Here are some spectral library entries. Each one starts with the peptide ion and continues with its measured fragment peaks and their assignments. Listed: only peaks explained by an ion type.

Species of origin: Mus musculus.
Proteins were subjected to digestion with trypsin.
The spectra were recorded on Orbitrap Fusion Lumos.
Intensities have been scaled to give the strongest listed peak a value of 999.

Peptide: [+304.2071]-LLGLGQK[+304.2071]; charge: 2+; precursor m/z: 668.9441
305.21   713 cleaved tag; 390.30   494 a1+; 418.30   932 b1+; 451.32   999 y1+; 503.39   71 a2+; 531.38   381 b2+; 562.35   181 y2-NH3+; 579.38   103 y2+; 588.40   507 b3+; 636.40   473 y3+;
673.49   84 a4+; 701.49   309 b4+; 749.48   162 y4+; 758.51   182 b5+; 806.50   388 y5+; 886.57   108 b6+; 919.59   295 y6+
Estimated confidence: almost certain

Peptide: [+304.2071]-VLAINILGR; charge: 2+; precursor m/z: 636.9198
158.09   189 y1-NH3+; 175.12   870 y1+; 232.14   113 y2+; 305.21   491 cleaved tag; 345.22   130 y3+; 376.29   302 a1+; 404.28   999 b1+; 517.37   360 b2+; 555.32   116 y5-NH3+; 572.35   120 y5+;
588.40   630 b3+; 685.43   116 y6+; 701.49   321 b4+; 756.47   215 y7+; 815.53   664 b5+; 869.56   540 y8+; 928.61   157 b6+
Estimated confidence: almost certain

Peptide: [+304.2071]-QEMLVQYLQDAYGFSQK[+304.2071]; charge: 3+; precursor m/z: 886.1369
120.08   220 immonium F; 136.08   329 immonium Y; 228.13   106 VQ internal; 242.15   36 LQ internal; 244.09   104 QD internal; 264.13   36 QY-CO internal; 292.13   59 QY internal; 305.21   204 cleaved tag; 315.13   56 QDA internal; 357.18   66 LQD internal;
405.21   38 QYL internal; 433.27   95 b1+; 451.32   544 y1+; 562.31   224 b2+; 562.35   69 y2-NH3+; 579.38   126 y2+; 665.36   47 a3+; 666.41   269 y3+; 693.35   538 b3+; 778.44   82 a4+;
806.44   999 b4+; 813.48   88 y4+; 870.50   265 y5+; 877.51   49 a5+; 905.51   699 b5+; 1005.57   38 a6+; 1033.56   600 b6+; 1104.60   41 y7+; 1196.63   280 b7+; 1219.63   35 y8+;
1309.71   50 b8+
Estimated confidence: almost certain

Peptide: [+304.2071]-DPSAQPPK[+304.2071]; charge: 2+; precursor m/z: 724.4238
157.10   16 PS-CO internal; 167.08   26 PS-H2O internal; 185.09   34 PS internal; 200.10   18 AQ internal; 226.12   19 QP internal; 238.12   42 PSA-H2O internal; 256.13   43 PSA internal; 305.21   161 cleaved tag; 384.19   64 PSAQ internal; 420.24   874 b1+;
451.32   441 y1+; 481.24   22 PSAQP internal; 489.30   62 a2+; 517.29   34 b2+; 548.37   411 y2+; 576.33   32 a3+; 586.32   40 b3-H2O+; 604.33   147 b3+; 627.41   28 y3-H2O+; 645.42   999 y3+;
647.37   109 a4+; 657.35   32 b4-H2O+; 675.36   185 b4+; 755.47   36 y4-H2O+; 756.46   86 y4-NH3+; 773.48   15 y4+; 775.43   98 a5+; 785.41   15 b5-H2O+; 803.42   291 b5+; 1011.58   24 y7-NH3+;
1028.60   76 y7+
Estimated confidence: almost certain

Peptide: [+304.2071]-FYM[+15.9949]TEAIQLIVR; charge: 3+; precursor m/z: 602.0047
120.08   190 immonium F; 136.08   243 immonium Y; 175.12   269 y1+; 231.10   60 TE internal; 242.15   102 IQ internal; 257.16   71 y2-NH3+; 274.19   112 y2+; 305.21   196 cleaved tag; 313.19   93 AIQ internal; 355.23   83 IQL internal;
387.27   129 y3+; 424.29   127 a1+; 452.28   719 b1+; 500.36   251 y4+; 587.35   145 a2+; 611.39   105 y5-NH3+; 615.35   999 b2+; 628.41   568 y5+; 698.38   112 b3-CH4SO+; 741.50   399 y6+;
762.38   357 b3+; 799.43   60 b4-CH4SO+; 812.53   667 y7+; 845.42   210 b4-H2O+; 863.43   96 b4+; 923.56   71 y8-H2O+; 928.47   68 b5-CH4SO+; 941.58   197 y8+; 974.46   114 b5-H2O+; 992.47   79 b5+;
999.51   65 b6-CH4SO+; 1042.62   235 y9+; 1045.50   78 b6-H2O+; 1063.51   112 b6+
Estimated confidence: almost certain